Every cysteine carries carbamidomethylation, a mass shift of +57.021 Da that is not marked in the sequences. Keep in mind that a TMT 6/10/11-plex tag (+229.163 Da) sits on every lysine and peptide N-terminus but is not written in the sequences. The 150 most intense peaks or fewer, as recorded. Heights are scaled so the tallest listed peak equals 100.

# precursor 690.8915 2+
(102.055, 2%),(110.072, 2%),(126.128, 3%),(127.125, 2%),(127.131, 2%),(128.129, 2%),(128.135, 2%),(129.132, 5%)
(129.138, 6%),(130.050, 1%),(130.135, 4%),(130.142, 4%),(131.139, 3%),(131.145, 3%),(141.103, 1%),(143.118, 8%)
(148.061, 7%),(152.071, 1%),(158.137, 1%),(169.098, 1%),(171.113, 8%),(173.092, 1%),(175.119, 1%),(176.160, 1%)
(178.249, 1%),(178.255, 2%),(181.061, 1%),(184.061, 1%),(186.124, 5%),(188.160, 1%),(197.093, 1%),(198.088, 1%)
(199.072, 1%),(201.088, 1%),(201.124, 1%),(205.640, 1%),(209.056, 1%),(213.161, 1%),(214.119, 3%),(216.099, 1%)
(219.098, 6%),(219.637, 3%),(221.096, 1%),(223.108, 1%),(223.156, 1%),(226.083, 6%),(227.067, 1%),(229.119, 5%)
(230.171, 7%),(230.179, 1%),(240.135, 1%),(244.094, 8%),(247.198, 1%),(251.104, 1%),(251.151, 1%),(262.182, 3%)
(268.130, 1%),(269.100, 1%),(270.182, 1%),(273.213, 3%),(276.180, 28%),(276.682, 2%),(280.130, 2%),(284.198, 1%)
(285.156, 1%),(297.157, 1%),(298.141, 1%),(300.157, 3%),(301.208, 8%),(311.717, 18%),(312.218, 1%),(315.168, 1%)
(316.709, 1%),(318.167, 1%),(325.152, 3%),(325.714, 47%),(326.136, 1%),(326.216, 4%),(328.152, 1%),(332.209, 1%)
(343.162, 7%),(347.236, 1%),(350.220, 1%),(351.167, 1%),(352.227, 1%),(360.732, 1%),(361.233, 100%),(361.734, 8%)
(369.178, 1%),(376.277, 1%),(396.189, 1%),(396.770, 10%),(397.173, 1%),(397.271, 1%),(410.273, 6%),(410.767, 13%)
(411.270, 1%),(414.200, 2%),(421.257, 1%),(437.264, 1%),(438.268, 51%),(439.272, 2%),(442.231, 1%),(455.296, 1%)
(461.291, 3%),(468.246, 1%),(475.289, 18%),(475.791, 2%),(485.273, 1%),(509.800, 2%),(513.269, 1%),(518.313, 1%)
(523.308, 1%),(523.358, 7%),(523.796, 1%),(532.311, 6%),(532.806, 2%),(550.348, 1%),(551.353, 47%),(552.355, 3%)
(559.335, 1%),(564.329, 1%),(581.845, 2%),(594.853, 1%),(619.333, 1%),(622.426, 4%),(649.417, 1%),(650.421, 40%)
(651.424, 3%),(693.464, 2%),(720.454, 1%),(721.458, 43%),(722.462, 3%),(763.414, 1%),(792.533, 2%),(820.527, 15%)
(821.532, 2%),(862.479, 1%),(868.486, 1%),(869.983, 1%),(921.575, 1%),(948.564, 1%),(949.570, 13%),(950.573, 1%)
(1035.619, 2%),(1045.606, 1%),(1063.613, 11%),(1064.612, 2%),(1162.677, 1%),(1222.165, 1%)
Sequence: AHLVAVENVAE
Probability correct: 0.99
Modified residues: only the fixed ones; Mass error: +5.3 ppm; Share of listed intensity explained: 76%; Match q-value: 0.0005; Organism: Desulfitobacterium hafniense; Neutral mass: 1379.768 Da; Termini: one end was not made by the enzyme
Peaks accounted for: 148.061 [y1]; 219.098 [y2]; 318.167 [y3]; 301.208 [b1]; 438.268 [b2]; 551.353 [b3]; 650.421 [b4]; 721.458 [b5]; 361.233 [b5^2]; 820.527 [b6]; 410.767 [b6^2]; 949.570 [b7]; 475.289 [b7^2]; 1063.613 [b8]; 532.311 [b8^2]; 1162.677 [b9]; 581.845 [b9^2]; 130.050 [y1-18]; 201.088 [y2-18]; 300.157 [y3-18]; 414.200 [y4-18]; 352.227 [b5-18^2]; 1045.606 [b8-18]; 523.308 [b8-18^2]; 523.796 [b8-17^2]; 273.213 [a1]; 410.273 [a2]; 523.358 [a3]; 622.426 [a4]; 693.464 [a5]; 792.533 [a6]; 921.575 [a7]; 1035.619 [a8]; 143.118 [internal VA-28]; 171.113 [internal VA]; 186.124 [internal NV-28]; 201.124 [internal VE-28]; 213.161 [internal LV]; 214.119 [internal NV]; 216.099 [internal EN-28]; 223.156 [internal HL-28]; 226.083 [internal EN-18]; 229.119 [internal VE]; 244.094 [internal EN]; 251.151 [internal HL]; 270.182 [internal VAV]; 284.198 [internal LVA]; 285.156 [internal NVA]; 325.152 [internal VEN-18]; 343.162 [internal VEN]; 350.220 [internal HLV]; 421.257 [internal HLVA]; 442.231 [internal VENV]; 102.055 [immonium E]; 110.072 [immonium H]; 230.171 [whole tag]; 126.128 [reporter ion]; 127.125 [reporter ion]; 127.131 [reporter ion]; 128.129 [reporter ion]; 128.135 [reporter ion]; 129.132 [reporter ion]; 129.138 [reporter ion]; 130.135 [reporter ion]; 130.142 [reporter ion]; 131.139 [reporter ion]; 131.145 [reporter ion]; 361.734 [b5^2 isotope]; 411.270 [b6^2 isotope]; 439.272 [b2 isotope]; 475.791 [b7^2 isotope]; 552.355 [b3 isotope]; 651.424 [b4 isotope]; 722.462 [b5 isotope]; 821.532 [b6 isotope]; 950.573 [b7 isotope]; 1064.612 [b8 isotope]

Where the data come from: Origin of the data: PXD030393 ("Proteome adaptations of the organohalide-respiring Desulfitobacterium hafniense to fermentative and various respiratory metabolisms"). The biological source of the sample is Desulfitobacterium hafniense DCB-2. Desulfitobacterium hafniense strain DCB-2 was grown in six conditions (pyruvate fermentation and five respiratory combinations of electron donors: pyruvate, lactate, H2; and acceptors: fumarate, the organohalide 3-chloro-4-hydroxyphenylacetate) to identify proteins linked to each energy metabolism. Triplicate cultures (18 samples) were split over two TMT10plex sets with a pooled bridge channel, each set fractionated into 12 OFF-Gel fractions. Sample details: strain: DCB-2; material: cells; extract: OFF-Gel peptide fraction; fraction: 03. The digest was prepared with trypsin. Instrument and fragmentation method: Orbitrap Fusion Lumos, HCD.